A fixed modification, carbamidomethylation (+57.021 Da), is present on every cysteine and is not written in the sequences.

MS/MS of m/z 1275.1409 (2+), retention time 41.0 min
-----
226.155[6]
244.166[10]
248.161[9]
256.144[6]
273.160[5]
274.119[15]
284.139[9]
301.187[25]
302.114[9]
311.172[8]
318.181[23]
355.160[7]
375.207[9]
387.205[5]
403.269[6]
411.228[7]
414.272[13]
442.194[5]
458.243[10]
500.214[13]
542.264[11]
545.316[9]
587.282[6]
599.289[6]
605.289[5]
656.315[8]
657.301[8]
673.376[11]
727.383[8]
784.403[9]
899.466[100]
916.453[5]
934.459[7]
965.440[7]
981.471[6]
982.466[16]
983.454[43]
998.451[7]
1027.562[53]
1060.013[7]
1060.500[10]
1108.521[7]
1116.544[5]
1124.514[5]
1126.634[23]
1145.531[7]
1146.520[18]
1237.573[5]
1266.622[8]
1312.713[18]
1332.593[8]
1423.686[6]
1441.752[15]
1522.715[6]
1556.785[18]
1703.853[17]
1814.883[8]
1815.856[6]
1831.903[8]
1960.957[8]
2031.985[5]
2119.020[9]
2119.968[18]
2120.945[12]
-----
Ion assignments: 244.166 [y2], 301.187 [y3], 414.272 [y4], 545.316 [y5], 673.376 [y6], 899.466 [y8], 1027.562 [y9], 1126.634 [y10], 1312.713 [y11], 1441.752 [y12], 1556.785 [y13], 1703.853 [y14], 1831.903 [y15], 916.453 [y15 2+], 1960.957 [y16], 2031.985 [y17], 2119.020 [y18], 1060.013 [y18 2+], 1116.544 [y19 2+], 318.181 [b3], 1108.521 [b10], 1237.573 [b11], 1522.715 [b13], 226.155 [y2-H2O], 784.403 [y7-H2O], 1814.883 [y15-NH3], 1266.622 [precursor-NH3 2+], 355.160 [int(PEQ)], 599.289 [int(PEQML)]
Interpretation: LGFLSAEQFDEWVKPEQMLGPK
Est. probability: 99%
Alternative assignments: none in contention
Calculated monoisotopic mass: 2548.2672 Da | Error: +0.0 ppm | Intensity explained: 57% | Cleavages seen: 17 of 21 | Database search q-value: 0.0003 | Observed mass: 2548.267 Da

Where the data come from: This one is from Trichuris suis. The protein sample was treated with trypsin for digestion. Source instrument: Q Exactive.